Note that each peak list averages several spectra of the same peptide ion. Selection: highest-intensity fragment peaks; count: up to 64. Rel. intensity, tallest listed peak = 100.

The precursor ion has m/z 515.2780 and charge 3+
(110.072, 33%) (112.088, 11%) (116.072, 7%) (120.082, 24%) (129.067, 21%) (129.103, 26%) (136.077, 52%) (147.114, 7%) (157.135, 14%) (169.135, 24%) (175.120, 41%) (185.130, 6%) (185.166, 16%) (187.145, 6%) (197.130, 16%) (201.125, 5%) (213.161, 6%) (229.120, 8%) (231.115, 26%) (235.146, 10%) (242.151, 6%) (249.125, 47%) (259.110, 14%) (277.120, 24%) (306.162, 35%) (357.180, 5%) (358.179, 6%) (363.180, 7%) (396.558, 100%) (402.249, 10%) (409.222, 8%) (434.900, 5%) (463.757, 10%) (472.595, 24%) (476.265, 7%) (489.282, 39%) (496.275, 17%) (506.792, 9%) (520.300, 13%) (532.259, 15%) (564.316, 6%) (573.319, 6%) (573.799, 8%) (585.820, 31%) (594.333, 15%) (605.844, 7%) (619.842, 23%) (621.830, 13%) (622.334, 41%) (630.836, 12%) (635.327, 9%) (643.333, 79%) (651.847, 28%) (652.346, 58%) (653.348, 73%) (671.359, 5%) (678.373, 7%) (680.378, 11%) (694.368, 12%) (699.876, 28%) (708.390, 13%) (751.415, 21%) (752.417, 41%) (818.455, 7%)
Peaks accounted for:
  175.120 y1 +R
  306.162 y2 +M
  532.259 y4 +PE
  594.333 y9^2
  651.847 y10^2 +D
  434.900 y10^3
  708.390 y11^2 +I
  472.595 y11^3
  496.275 y12^3 +A
  129.067 b2 +GA
  242.151 b3 +I
  357.180 b4 +D
  506.792 b9^2
  619.842 b11^2 +PE
  463.757 y7-17^2
  520.300 y8-17^2
  585.820 y9-17^2
  643.333 y10-17^2
  699.876 y11-17^2
  112.088 imm R-17
Proposed peptide: GAIDMIVRRPEMR - 0.99
PTMs: none | Elemental formula: C64H114N22O18S2 | Bonds covered: 7 of 12 | Protein: Acetyl-coenzyme A carboxylase carboxyl transferase subunit beta (accD, P0A9Q5) | Protein positions: 255-267

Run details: The biological material was derived from Escherichia coli. Peptides were fragmented with HCD.